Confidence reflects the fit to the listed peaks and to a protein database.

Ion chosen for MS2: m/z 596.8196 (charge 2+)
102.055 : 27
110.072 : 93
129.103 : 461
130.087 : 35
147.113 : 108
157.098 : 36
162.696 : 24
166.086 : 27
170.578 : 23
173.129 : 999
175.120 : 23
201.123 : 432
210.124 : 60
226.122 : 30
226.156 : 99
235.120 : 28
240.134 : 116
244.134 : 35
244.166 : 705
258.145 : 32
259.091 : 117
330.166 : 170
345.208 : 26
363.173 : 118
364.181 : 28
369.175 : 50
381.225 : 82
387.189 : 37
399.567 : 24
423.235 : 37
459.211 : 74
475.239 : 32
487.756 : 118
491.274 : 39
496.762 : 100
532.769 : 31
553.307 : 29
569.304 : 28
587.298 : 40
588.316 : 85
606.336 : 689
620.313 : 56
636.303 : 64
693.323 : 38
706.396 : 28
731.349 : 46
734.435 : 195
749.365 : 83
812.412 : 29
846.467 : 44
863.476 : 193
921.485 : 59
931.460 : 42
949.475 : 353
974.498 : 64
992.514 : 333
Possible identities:
* SIEEKPQHPK	confident, 99%
Modifications: none; Formula: C52H85N15O17; Monoisotopic mass: 1191.6248 Da; Error: -0.1 ppm; Cleavages seen: 8 of 9; Protein match: Glucose-1-phosphate thymidylyltransferase (RL0795, Q1ML65); Specificity: one end was not made by the enzyme
Annotation: a(2) at 173.13, y(2) at 244.17, y(5) at 606.34, y(1)-H2O at 129.10, b(2) at 201.12, b(8) at 949.48, y(8) at 992.51, y(6) at 734.44, y(7) at 863.48, b(3) at 330.17, y(8)-H2O++ at 487.76, internal EE at 259.09, internal EK-H2O at 240.13, y(1) at 147.11, y(8)++ at 496.76, y(2)-H2O at 226.16, immonium H at 110.07, y(3) at 381.23, b(4) at 459.21, y(8)-H2O at 974.50, a(8) at 921.49, internal EEK-H2O at 369.18, b(8)-H2O at 931.46, b(5) at 587.30, y(4)-H2O at 491.27, y(7)-H2O++ at 423.24, internal EEK at 387.19, y(1)-NH3 at 130.09, b(8)++ at 475.24, internal EK at 258.15, y(9)++ at 553.31, b(7) at 812.41, internal HP at 235.12, immonium E at 102.06

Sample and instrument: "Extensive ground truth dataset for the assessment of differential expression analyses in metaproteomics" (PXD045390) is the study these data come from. Protease: trypsin. Spectra were recorded on Orbitrap Exploris 480 using HCD fragmentation.